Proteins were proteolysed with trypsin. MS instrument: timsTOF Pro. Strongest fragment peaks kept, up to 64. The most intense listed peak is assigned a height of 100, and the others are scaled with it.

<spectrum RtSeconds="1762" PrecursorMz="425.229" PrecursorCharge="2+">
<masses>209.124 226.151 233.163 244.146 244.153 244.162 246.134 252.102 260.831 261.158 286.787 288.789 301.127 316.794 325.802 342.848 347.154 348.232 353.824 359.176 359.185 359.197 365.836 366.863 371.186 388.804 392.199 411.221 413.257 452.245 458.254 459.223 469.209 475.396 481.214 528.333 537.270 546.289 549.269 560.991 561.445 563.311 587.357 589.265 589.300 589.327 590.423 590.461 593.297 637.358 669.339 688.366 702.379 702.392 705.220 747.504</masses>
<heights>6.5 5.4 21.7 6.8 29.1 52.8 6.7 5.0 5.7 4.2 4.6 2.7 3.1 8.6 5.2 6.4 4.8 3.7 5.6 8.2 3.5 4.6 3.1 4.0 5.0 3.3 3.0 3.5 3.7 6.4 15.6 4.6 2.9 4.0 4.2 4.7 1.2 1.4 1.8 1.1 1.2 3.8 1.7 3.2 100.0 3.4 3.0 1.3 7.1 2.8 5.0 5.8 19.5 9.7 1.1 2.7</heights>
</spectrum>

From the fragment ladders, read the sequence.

From precursor m/z 425.229 and charge 2+, the neutral mass comes to 848.443 Da.

The y ions, taken from the C-terminus, build up from water plus a proton (19.018):
y2 244.162: +225.144 = possibly K + P (order not shown)
y3 359.197: +115.035 = D
y4 458.254: +99.057 = V
y5 589.300: +131.046 = M
y6 702.379: +113.079 = L/I
Going from the last y ion to the whole peptide (MH+): 147.07 = F

b ions: N-terminus first, starting mass one proton (1.007):
b2 261.158: +260.151 = possibly F + L/I (order not shown)
b3 392.199: +131.041 = M

So far the sequence reads FLMVD{225.144}, with masses in place of the unread parts. L stands for leucine or isoleucine, which have the same mass.

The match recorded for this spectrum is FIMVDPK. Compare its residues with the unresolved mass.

225.144 Da is PK, whose residues add up to 225.148.
Calculated mass 848.447 Da; observed 848.443 Da.

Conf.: near certain, 99%
Matched peaks: 589.300: y5, 244.162: y2, 233.163: a2, 702.379: y6, 458.254: y4, 359.197: y3, 459.223: internal IMVD, 261.158: b2, 392.199: b3